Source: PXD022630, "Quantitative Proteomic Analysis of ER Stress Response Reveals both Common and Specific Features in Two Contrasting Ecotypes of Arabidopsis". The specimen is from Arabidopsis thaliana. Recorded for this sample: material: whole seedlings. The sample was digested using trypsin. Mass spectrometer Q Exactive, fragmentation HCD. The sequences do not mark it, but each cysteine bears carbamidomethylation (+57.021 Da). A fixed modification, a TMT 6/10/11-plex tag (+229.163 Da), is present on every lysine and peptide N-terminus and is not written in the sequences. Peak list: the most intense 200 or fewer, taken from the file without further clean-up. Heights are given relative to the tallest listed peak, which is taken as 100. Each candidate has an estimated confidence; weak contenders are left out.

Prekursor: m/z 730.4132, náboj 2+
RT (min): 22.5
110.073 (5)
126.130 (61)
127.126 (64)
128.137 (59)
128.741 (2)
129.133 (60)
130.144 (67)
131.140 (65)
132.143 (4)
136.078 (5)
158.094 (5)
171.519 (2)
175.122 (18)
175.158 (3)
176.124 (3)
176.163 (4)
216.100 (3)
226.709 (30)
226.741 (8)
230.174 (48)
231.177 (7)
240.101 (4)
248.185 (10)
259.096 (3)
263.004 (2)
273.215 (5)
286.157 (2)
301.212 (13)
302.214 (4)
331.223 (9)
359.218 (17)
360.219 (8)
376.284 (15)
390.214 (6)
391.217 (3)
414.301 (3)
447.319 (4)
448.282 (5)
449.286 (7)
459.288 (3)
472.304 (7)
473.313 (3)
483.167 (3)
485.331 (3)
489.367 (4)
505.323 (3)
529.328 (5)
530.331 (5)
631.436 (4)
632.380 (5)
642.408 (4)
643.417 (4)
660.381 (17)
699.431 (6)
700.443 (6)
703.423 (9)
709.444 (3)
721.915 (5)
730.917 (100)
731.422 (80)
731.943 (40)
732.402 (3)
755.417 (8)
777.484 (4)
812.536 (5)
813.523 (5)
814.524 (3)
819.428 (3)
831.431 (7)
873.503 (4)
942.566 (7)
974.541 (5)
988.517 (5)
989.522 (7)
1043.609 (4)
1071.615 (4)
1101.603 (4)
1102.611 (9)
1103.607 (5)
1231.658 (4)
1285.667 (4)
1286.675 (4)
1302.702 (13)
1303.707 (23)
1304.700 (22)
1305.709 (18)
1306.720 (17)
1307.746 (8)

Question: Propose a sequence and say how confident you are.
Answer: ELGLGLEESQR, probability 99%

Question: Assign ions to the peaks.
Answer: 175.122 (y_1), 390.214 (y_3), 988.517 (y_9), 1101.603 (y_10), 359.218 (b_1), 472.304 (b_2), 529.328 (b_3), 642.408 (b_4), 699.431 (b_5), 158.094 (y_1-NH3), 286.157 (y_2-NH3), 331.223 (a_1), 230.174 (tag ion), 126.130 (reporter ion), 127.126 (reporter ion), 128.137 (reporter ion), 129.133 (reporter ion), 130.144 (reporter ion), 131.140 (reporter ion), 132.143 (reporter ion iso1), 176.124 (y_1 iso1), 231.177 (tag ion iso1), 360.219 (b_1 iso1), 391.217 (y_3 iso1), 473.313 (b_2 iso1), 643.417 (b_4 iso1)

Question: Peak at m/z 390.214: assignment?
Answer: m/z 390.214 is y_3: the last 3 residues (SQR), charge 1+.